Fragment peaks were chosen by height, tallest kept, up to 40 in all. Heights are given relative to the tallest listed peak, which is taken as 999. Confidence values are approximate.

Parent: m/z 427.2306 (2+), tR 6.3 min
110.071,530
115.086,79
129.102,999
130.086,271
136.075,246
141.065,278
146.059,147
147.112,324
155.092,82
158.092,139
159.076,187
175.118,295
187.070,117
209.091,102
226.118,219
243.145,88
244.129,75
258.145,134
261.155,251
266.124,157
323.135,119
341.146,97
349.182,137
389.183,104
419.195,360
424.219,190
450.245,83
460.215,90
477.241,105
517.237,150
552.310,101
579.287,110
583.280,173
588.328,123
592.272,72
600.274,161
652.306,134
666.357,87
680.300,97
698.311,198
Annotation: 110.07 -> Imm-H; 129.10 -> y1-H2O; 130.09 -> y1-NH3; 147.11 -> y1; 258.15 -> y2-NH3; 266.12 -> b2; 450.25 -> b4; 579.29 -> b5; 588.33 -> y5
Suggested sequence: HQLAEQK
Reliability: 0.98
Modifications: none
Elemental formula: C36H60N12O12
Monoisotopic mass: 852.4454 Da
Precursor error: +1.5 ppm
Explained intensity: 37%
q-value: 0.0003
Protein: E3 ubiquitin-protein ligase NRDP1 (RNF41, Q9H4P4)
Location: 161-167
Organism: Homo sapiens
Observed mass: 852.447 Da
Residues whose order the peaks leave open: H1-Q2, L3-A4
Probably mixed in: RDSASYR, charge 2, m/z 427.71; its peaks: 175.12 -> y1; 517.24 -> b5; 583.28 -> y5; 680.30 -> b6; 698.31 -> y6

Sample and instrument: The sample material stems from Homo sapiens. Experimental condition: strain: HEK293T; material: cells; genotype: control vector; treatment: control (empty vector); extract: anti-Flag immunoprecipitation. Cleaved with trypsin. Fragmentation by HCD; spectra measured on Orbitrap Fusion Lumos.